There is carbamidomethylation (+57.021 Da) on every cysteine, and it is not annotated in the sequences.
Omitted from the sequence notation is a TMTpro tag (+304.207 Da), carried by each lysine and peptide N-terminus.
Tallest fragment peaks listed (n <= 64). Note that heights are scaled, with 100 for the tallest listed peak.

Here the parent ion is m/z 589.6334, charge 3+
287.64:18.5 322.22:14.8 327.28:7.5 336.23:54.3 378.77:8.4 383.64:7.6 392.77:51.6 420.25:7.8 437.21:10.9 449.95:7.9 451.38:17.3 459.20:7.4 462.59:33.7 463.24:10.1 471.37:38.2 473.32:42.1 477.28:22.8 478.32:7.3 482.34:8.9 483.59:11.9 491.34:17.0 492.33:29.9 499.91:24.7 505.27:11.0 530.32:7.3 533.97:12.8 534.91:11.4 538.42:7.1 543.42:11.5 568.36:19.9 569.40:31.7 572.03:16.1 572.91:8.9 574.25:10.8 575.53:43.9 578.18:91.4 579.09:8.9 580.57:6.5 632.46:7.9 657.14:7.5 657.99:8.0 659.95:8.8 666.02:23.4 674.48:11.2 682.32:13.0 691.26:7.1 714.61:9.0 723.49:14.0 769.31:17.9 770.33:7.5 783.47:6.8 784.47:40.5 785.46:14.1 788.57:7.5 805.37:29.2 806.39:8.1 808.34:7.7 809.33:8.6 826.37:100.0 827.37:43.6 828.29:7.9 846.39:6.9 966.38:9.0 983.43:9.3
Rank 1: DGPPLR[Deamidated]GSNMDFR, 90%
Mods: citrullination on R6
Theoretical neutral mass: 1765.8742 Da
Precursor mass error: +2.4 ppm
Cleavages seen: 11 of 12
Protein: Eukaryotic translation initiation factor 4H (EIF4H, Q15056)
Residues: 186-198
Species: Homo sapiens
Measured neutral mass: 1765.878 Da
Residues whose order the peaks leave open: F12-R13
Fragment matches: y2 322.22, y3 437.21, y4 568.36, y5 682.32, y6 769.31, y7 826.37, y8 983.43, y8++ 492.33, y12++ 674.48, b2 477.28, b3 574.25, b4++ 336.23, b5 784.47, b6++ 471.37, b7++ 499.91, b8++ 543.42, b10++ 666.02, b11++ 723.49, y7-H2O 808.34, y7-NH3 809.33, y8-NH3 966.38, b2-H2O 459.20, b5++ or y10-H2O+++ 392.77, b2 isotope 478.32, y6 isotope 770.33, b5 isotope 785.46, y7 isotope 827.37

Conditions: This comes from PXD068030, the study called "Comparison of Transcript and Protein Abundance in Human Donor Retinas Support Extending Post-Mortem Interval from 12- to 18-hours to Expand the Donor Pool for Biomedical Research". Species of origin: Homo sapiens. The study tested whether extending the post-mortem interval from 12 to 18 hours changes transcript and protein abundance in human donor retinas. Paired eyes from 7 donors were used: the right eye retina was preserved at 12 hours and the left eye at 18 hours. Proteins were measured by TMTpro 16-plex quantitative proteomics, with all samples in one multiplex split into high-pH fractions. Experimental condition: material: retina (macular punch inferior to fovea); mixed in multiplex: post-mortem interval 12 h and 18 h, 7 donors; fraction: high pH fraction 20% acetonitrile. The enzyme used for digestion was trypsin. Which instrument and fragmentation? Orbitrap Eclipse and CID. Fragment tolerance: 0.5 m/z.